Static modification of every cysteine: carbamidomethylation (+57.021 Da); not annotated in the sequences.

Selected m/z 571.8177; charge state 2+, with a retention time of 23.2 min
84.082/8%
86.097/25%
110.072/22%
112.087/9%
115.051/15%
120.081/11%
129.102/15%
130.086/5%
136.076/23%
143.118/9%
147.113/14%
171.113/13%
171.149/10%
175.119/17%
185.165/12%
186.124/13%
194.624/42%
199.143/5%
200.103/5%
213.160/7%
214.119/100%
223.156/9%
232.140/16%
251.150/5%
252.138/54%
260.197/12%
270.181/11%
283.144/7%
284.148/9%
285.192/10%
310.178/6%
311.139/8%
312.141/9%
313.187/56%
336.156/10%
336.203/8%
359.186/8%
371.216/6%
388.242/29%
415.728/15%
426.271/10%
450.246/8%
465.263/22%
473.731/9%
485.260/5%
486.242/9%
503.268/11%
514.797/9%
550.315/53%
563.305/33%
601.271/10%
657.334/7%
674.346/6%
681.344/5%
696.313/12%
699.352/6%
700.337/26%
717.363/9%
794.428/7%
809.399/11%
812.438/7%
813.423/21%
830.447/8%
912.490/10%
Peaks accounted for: 175.119 y1 +R, 232.140 y2 +G, 388.242 y3 +R, 503.268 y4 +D, 717.363 y6 +VD, 359.186 y6^2, 830.447 y7 +I, 415.728 y7^2, 465.263 y8^2 +V, 514.797 y9^2 +V, 115.051 b1 +[+43.0058]-A, 214.119 b2 +V, 313.187 b3 +V, 426.271 b4 +I, 371.216 y3-NH3, 485.260 y4-H2O, 486.242 y4-NH3, 601.271 y5-NH3, 699.352 y6-H2O, 700.337 y6-NH3, 812.438 y7-H2O, 813.423 y7-NH3, 912.490 y8-NH3, 186.124 a2, 285.192 a3, 563.305 p-NH3^2, 171.149 int. VV-CO, 185.165 int. VI-CO, 199.143 int. VV, 213.160 int. VI, 86.097 imm. L/I, 112.087 imm. R-NH3
Leading candidate: [+43.0058]-AVVIVDDRGR
Confidence: 99%
Alternatives: none in contention
Mods: carbamylation on the N-terminus; Calculated mass: 1141.6204 Da; Neutral mass: 1141.621 Da; Residues the ladder does not order: V5-D6

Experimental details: The sample under study is from Homo sapiens. Recorded for this sample: material: lung tissue; clinical group: lung squamous cell carcinoma tumor; method: label-free LC-MS/MS, Q Exactive, basic reversed-phase fractionation; fraction: bRPLC fraction 03. The proteins were cleaved with trypsin. Note that fragmentation was by HCD.